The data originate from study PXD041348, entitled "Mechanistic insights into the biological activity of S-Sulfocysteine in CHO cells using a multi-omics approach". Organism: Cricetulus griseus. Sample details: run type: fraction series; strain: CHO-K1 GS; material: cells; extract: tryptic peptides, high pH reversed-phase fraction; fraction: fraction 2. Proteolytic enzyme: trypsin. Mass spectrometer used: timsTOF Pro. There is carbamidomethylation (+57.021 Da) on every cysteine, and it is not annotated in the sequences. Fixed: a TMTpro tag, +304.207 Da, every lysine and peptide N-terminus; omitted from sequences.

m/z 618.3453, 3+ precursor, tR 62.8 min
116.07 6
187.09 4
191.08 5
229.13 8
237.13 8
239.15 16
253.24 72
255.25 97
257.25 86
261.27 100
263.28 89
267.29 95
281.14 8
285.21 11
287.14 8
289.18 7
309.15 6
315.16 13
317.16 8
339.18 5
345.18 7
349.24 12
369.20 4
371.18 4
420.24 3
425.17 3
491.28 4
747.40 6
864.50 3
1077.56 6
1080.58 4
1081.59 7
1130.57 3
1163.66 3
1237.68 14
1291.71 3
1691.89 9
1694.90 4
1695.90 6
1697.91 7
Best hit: DAAGAGLECKPR (leaning)
Measured neutral mass: 1852.014 Da
Matched peaks:
116.07 6 ?
187.09 4 ?
191.08 5 ?
229.13 8 ?
237.13 8 ?
239.15 16 ?
253.24 72 ?
255.25 97 ?
257.25 86 ?
261.27 100 ?
263.28 89 ?
267.29 95 ?
281.14 8 ?
285.21 11 ?
287.14 8 ?
289.18 7 ?
309.15 6 ?
315.16 13 ?
317.16 8 ?
339.18 5 ?
345.18 7 ?
349.24 12 ?
369.20 4 ?
371.18 4 ?
420.24 3 b1
425.17 3 ?
491.28 4 b2
747.40 6 b6
864.50 3 y4
1077.56 6 ?
1080.58 4 ?
1081.59 7 ?
1130.57 3 ?
1163.66 3 y7
1237.68 14 ?
1291.71 3 y9
1691.89 9 ?
1694.90 4 ?
1695.90 6 ?
1697.91 7 ?